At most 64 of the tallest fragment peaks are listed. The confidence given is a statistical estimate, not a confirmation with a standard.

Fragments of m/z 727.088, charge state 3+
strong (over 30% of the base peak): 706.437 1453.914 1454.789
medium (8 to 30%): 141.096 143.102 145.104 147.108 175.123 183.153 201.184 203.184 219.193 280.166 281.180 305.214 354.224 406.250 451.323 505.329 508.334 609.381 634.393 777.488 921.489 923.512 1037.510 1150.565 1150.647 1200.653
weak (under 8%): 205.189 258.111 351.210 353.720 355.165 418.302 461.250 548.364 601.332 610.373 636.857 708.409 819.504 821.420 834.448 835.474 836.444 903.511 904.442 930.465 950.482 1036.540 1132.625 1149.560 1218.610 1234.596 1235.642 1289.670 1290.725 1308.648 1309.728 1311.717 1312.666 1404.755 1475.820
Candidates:
* (itraq8)-TVQSNSPISALAPTGK(itraq8), 99%
Elemental formula: C81[13C]14H163N25[15N]2O30
Calculated mass: 2178.2470 Da
Intensity explained: 25%
Cleavages seen: 10 of 15
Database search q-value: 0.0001
Species: Homo sapiens
Precursor neutral mass: 2178.242 Da
Residues whose order the peaks leave open: Q3-N5, P7-A10
Peak assignments: 353.720 -> y_4(2+), 406.250 -> b_1, 451.323 -> y_1, 505.329 -> b_2, 508.334 -> y_2, 609.381 -> y_3, 706.437 -> y_4, 777.488 -> y_5, 834.448 -> b_5, 921.489 -> b_6, 1200.653 -> b_9-18, 1289.670 -> b_10

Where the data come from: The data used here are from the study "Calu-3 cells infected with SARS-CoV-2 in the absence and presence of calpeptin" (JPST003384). The sample was obtained from Homo sapiens. The sample: strain: Calu-3; material: cells. Digestion protease: trypsin. The mass spectrometer used for acquisition was TripleTOF 5600.